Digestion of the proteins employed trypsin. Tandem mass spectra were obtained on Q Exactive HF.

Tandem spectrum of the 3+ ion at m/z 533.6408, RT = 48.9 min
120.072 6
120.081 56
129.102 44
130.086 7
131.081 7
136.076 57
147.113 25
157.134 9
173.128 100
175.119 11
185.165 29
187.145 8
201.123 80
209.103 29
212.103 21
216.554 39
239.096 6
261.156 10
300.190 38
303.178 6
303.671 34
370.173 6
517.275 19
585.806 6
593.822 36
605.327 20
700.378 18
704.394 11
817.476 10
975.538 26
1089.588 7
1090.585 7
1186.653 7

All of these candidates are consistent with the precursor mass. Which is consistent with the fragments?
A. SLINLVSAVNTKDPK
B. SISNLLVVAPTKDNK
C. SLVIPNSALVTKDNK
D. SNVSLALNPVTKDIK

Selected: C, SLVIPNSALVTKDNK. In terms of matched b and y ions, the counts are 2 for A, 5 for B, 12 for C and 1 for D.

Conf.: very strong, 99%
Identified fragments: y1-H2O = 129.10, y1-NH3 = 130.09, y2 2+ = 131.08, y1 = 147.11, a2 = 173.13, b2 = 201.12, internal PN = 212.10, y2 = 261.16, b3 = 300.19, internal PNSA = 370.17, y11 2+ = 593.82, y5 = 605.33, y6 = 704.39, y7 = 817.48, y9 = 975.54, y10 = 1089.59, y10 iso1 = 1090.59, y11 = 1186.65